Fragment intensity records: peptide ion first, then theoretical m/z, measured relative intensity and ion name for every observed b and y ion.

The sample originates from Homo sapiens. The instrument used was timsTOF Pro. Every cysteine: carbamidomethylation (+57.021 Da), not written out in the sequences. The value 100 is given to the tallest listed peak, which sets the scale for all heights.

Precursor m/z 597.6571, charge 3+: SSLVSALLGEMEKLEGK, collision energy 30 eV
288.1554 52 (b3); 333.1768 71 (y3); 446.2609 63 (y4); 510.7552 100 (y9^2); 567.2972 74 (y10^2)
574.3559 83 (y5); 659.3578 56 (y12^2); 702.8738 91 (y13^2); 703.3985 59 (y6); 752.4080 69 (y14^2)
808.9500 55 (y15^2); 834.4390 60 (y7); 963.4816 62 (y8); 1020.5031 32 (y9); 1133.5870 59 (y10)

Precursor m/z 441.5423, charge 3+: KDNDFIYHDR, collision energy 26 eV
244.1292 6 (b2); 290.1459 33 (y2); 295.6377 24 (y4^2); 358.1721 25 (b3); 367.1794 23 (b6^2)
425.7140 14 (y6^2); 427.2048 84 (y3); 473.1991 19 (b4); 483.2274 19 (y7^2); 540.2489 29 (y8^2)
590.2681 100 (y4); 597.7623 11 (y9^2); 620.2675 59 (b5); 703.3522 59 (y5); 733.3515 26 (b6)
850.4206 14 (y6); 896.4149 24 (b7); 965.4476 27 (y7)

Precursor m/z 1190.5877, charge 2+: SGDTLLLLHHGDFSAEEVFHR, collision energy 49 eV
474.2195 46 (b5); 558.3147 62 (y4); 587.3035 41 (b6); 700.3876 100 (b7); 813.4716 35 (b8)
1087.5895 59 (b10); 1121.5375 48 (y9); 1293.5858 23 (y11); 1430.6448 33 (y12); 1567.7036 24 (y13)

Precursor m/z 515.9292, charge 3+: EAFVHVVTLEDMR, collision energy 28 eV
306.1594 90 (y2); 421.1864 53 (y3); 550.2289 44 (y4); 550.2819 100 (y9^2); 584.2827 78 (b5)
663.3130 75 (y5); 683.3511 65 (b6); 764.3607 31 (y6); 863.4291 86 (y7)

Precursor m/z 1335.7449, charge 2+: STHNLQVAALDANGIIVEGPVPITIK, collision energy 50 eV
361.2445 47 (y3); 440.1888 61 (b4); 553.2729 57 (b5); 571.3813 54 (y5); 681.3315 62 (b6)
767.5026 36 (y7); 780.3999 63 (b7); 824.5240 100 (y8); 851.4370 47 (b8); 922.4741 46 (b9)
953.5666 43 (y9); 1035.5582 50 (b10); 1052.6350 43 (y10); 1150.5851 39 (b11); 1165.7191 36 (y11)
1221.6222 38 (b12); 1278.8031 5 (y12); 1335.6652 21 (b13); 1449.8676 22 (y14); 1520.9047 54 (y15)
1635.9316 35 (y16)

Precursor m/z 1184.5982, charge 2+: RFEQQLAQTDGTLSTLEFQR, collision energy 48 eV
433.2194 100 (b3); 450.2459 53 (y3); 802.4206 56 (b6); 1151.6055 44 (y10); 1217.5909 22 (b10)

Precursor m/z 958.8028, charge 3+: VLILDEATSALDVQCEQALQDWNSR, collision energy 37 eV
554.3548 67 (b5); 559.2729 41 (y9^2); 562.2732 28 (y4); 623.7942 100 (y10^2); 677.3002 41 (y5)
805.3588 53 (y6); 918.4428 29 (y7); 942.5142 54 (b9); 989.4799 20 (y8); 1060.9869 68 (y18^2)
1096.5055 67 (y19^2); 1117.5385 25 (y9); 1126.6354 82 (b11); 1406.6117 42 (y11)

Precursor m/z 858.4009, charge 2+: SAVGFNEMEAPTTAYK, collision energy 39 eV
381.2133 18 (y3); 462.2347 100 (b5); 482.2609 46 (y4); 576.2776 52 (b6); 583.3086 18 (y5)
680.3614 72 (y6); 705.3203 54 (b7); 751.3985 56 (y7); 836.3607 56 (b8); 880.4411 25 (y8)
965.4033 26 (b9); 1011.4816 71 (y9); 1036.4404 38 (b10); 1140.5242 42 (y10); 1254.5671 26 (y11)
1401.6355 36 (y12); 1458.6570 43 (y13)

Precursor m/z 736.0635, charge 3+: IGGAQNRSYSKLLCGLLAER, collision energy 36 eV
581.8018 56 (b11^2); 601.3668 44 (y5); 638.3439 83 (b12^2); 658.3882 47 (y6); 694.8859 52 (b13^2)
755.4083 33 (y13^2); 803.4119 100 (b15^2); 818.4189 99 (y7); 890.4803 55 (y15^2); 931.5030 62 (y8)
947.4694 64 (b9); 1016.5358 58 (b19^2); 1034.5013 33 (b10); 1044.5870 33 (y9); 1047.0497 84 (y19^2)
1162.5963 38 (b11)

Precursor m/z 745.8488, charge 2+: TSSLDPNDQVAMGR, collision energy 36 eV
434.2180 91 (y4); 504.2300 90 (b5); 661.3450 100 (y6); 890.4149 92 (y8); 987.4677 65 (y9)
1102.4946 46 (y10); 1215.5786 38 (y11)